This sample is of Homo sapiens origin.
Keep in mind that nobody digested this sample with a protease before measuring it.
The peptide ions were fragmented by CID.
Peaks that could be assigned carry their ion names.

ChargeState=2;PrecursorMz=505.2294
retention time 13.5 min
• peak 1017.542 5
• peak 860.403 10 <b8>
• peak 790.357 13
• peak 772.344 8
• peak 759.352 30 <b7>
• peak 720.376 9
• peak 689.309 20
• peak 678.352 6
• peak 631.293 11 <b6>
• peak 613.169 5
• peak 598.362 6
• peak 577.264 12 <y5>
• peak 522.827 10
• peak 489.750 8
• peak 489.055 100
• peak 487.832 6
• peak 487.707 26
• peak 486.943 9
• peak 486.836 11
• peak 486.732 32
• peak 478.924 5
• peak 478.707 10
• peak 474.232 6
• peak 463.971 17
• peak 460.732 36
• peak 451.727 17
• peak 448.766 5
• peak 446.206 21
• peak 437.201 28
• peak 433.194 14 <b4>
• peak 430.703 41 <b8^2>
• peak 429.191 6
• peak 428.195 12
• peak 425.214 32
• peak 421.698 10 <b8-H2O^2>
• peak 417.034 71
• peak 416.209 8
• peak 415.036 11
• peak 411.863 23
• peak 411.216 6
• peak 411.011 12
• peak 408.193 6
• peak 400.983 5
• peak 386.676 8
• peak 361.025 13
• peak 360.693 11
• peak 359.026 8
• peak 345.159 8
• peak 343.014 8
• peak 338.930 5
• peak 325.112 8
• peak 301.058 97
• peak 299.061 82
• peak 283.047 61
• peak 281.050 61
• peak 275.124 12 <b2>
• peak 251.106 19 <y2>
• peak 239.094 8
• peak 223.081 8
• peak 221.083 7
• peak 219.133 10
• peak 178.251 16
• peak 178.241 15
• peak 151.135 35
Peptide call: HHASPTQTM (prob. 0.90)
Modifications: none
Molecular formula: C41H64N14O14S
Theoretical neutral mass: 1008.4447 Da
Matched intensity: 13%
Bond coverage: 5 of 8
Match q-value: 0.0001
Protein's organism: Homo sapiens